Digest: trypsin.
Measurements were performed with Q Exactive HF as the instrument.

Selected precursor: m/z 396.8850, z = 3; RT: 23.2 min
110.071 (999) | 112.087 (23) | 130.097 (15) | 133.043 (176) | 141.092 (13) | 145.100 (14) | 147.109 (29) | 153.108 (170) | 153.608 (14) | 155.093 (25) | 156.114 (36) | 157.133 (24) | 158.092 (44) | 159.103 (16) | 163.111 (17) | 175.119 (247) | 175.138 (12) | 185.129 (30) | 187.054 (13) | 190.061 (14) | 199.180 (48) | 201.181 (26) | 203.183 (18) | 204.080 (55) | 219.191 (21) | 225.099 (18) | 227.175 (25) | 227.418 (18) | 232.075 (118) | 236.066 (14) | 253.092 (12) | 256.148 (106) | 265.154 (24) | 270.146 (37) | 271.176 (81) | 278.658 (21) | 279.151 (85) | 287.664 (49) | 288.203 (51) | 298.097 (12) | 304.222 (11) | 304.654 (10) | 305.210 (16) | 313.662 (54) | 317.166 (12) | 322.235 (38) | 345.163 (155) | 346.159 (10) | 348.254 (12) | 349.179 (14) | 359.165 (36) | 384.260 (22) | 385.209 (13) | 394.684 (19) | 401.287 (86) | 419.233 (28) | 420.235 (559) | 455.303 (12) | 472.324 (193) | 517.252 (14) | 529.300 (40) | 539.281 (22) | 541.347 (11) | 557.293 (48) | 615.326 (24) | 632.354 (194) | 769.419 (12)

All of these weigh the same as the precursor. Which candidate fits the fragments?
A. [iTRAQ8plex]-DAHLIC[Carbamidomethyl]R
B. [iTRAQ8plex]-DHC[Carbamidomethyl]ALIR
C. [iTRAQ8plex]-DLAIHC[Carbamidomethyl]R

B. b and y ions with a match: 4 for A, 12 for B and 4 for C.

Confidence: 0.99
Fragment annotation: Imm-H 110.071, b(1) 420.235, y(1) 175.119, y(5) 632.354, y(4) 472.324, Imm-C(cam) 133.043, int. C[Carbamidomethyl]A 232.075, y(3) 401.287, b(2)(2+) 279.151, y(2)-NH3 271.176, int. C[Carbamidomethyl]A-CO 204.080, y(2) 288.203, int. LI-CO 199.180, b(2) 557.293, y(1)-NH3 158.092, a(2) 529.300, b(2)-H2O(2+) 270.146, b(3)(2+) 359.165, int. AL 185.129, int. LI 227.175, int. AL-CO 157.133, y(5)-NH3 615.326, Imm-R-NH3 112.087, b(2)-H2O 539.281, y(3)-NH3 384.260, b(4)(2+) 394.684, whole tag 305.210, y(6)(2+) 385.209, int. HC[Carbamidomethyl] 298.097, y(6) 769.419, y(4)-NH3 455.303